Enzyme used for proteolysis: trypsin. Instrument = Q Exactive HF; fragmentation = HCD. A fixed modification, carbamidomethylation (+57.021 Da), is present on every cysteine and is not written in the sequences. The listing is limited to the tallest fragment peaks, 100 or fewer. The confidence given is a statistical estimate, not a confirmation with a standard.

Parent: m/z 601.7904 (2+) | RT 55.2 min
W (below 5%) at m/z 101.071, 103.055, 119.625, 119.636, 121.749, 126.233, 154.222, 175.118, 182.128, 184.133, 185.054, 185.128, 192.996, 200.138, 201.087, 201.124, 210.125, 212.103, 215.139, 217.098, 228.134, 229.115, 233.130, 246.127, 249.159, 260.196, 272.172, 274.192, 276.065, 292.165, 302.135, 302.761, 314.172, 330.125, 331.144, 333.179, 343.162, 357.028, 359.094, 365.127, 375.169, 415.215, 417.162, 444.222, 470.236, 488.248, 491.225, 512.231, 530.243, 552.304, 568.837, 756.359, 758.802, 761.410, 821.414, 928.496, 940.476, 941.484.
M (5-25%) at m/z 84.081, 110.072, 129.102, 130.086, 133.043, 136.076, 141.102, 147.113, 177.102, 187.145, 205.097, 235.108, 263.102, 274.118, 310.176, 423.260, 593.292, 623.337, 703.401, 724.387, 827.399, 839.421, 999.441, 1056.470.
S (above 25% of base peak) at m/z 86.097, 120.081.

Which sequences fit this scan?
FDIAYPYGEK, 0.99

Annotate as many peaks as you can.
imm(F) (120.081), imm(L/I) (86.097), y1 (147.113), y1-H2O (129.102), b9 (1056.470), y5 (593.292), imm(K-NH3) (84.081), imm(Y) (136.076), y1-NH3 (130.086), b2 (263.102), y7 (827.399), a2 (235.108), y6 (756.359), y3 (333.179), y8 isotope (941.484), y8 (940.476), internal-IA (185.128)

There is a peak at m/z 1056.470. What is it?
Ion b9 is the peak at m/z 1056.470: the first 9 residues (FDIAYPYGE), charge 1+.

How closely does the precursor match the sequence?
By calculation the m/z is 601.7900, which means an error of +0.6 ppm.

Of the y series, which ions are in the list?
y1, y3, y5, y6, y7 and y8.